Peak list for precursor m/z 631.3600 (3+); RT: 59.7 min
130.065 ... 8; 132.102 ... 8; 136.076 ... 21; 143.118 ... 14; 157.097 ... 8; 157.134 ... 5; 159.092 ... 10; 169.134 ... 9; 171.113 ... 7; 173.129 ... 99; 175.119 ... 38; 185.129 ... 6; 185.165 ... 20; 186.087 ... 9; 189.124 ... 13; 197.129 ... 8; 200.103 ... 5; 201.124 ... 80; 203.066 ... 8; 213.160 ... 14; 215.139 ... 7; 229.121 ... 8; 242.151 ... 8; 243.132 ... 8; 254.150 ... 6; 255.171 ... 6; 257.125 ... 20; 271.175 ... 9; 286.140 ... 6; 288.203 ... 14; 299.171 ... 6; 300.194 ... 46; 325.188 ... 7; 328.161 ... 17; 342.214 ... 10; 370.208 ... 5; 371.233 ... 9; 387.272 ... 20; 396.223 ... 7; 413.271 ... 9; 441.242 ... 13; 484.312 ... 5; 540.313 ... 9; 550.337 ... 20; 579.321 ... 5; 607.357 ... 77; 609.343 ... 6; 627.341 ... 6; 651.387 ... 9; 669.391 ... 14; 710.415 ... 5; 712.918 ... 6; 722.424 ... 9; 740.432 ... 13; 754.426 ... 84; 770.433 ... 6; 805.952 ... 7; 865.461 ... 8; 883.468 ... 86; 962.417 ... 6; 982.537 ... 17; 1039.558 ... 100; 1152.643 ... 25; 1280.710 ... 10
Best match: SIVIAGAGAIGVEFGYVLR (confidence 99%)
Chemical formula: C88H142N22O24 | Calculated mass: 1891.0567 Da | Explained intensity: 81% | From protein: Dihydrolipoyl dehydrogenase (lpd, Q0RJR2) | Species: Frankia alni
Peak annotations:
imm. Y 136.076
internal IG-CO 143.118
internal GV 157.097
internal IA-CO 157.134
internal IG 171.113
a2 173.129
y1 175.119
internal IA 185.129
internal IV-CO 185.165
internal GAG 186.087
internal AGA 200.103
b2 201.124
internal IV 213.160
internal VE 229.121
internal IAG 242.151
internal AGAG 257.125
y2-NH3 271.175
internal GVE 286.140
y2 288.203
internal GAIG 299.171
b3 300.194
y3 387.272
b5 484.312
y4 550.337
y5 607.357
b8-H2O 651.387
b8 669.391
b9-H2O 722.424
b9 740.432
y6 754.426
y7-H2O 865.461
y7 883.468
y8 982.537
y9 1039.558
y10 1152.643
y12 1280.710

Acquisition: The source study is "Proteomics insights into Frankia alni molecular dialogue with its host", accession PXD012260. Species sampled: Frankia alni ACN14a. Experimental condition: strain: ACN14a. Cleaved with trypsin. Measurements were performed with Q Exactive as the instrument.